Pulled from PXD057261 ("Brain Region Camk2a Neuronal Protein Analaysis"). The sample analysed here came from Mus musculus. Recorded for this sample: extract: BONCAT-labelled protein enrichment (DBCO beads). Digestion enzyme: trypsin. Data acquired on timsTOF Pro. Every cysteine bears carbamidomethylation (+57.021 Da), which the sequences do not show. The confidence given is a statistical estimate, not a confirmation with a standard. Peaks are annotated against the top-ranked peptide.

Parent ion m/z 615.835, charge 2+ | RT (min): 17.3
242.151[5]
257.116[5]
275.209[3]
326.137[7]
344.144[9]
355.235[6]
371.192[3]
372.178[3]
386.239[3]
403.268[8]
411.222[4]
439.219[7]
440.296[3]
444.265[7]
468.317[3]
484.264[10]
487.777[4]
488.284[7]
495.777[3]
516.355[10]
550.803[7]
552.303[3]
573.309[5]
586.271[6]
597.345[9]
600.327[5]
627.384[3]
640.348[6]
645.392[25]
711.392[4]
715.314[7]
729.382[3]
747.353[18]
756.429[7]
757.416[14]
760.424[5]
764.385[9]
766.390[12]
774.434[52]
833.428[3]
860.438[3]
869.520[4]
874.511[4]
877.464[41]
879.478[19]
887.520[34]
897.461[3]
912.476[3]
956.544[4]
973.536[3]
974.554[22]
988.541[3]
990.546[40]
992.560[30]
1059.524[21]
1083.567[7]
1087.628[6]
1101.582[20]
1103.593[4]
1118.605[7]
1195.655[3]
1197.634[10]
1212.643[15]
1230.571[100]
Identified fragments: b2 at 257.116, y2 at 275.209, b3-H2O at 326.137, b3 at 344.144, EIQ internal at 371.192, LEE internal at 372.178, y3-NH3 at 386.239, y3 at 403.268, b4-H2O at 439.219, y7(2+) at 444.265, y8(2+) at 487.777, y4 at 516.355, b5 at 586.271, y5-H2O at 627.384, y5 at 645.392, b6 at 715.314, y6-H2O at 756.429, y6-NH3 at 757.416, y6 at 774.434, y7-H2O at 869.520, y7 at 887.520, y8-H2O at 956.544, y8 at 974.554, y9 at 1087.628
Best candidate: (fo)-DLSLEEIQKK
Chance of being right: 85%
Other candidates: something else 15%
Mods: formylation on the N-terminus | Elemental formula: C53H91N13O20 | Theoretical neutral mass: 1229.6503 Da | Cleavages seen: 8 of 9 | Observed mass: 1229.655 Da | Order not fixed by the main ion series: none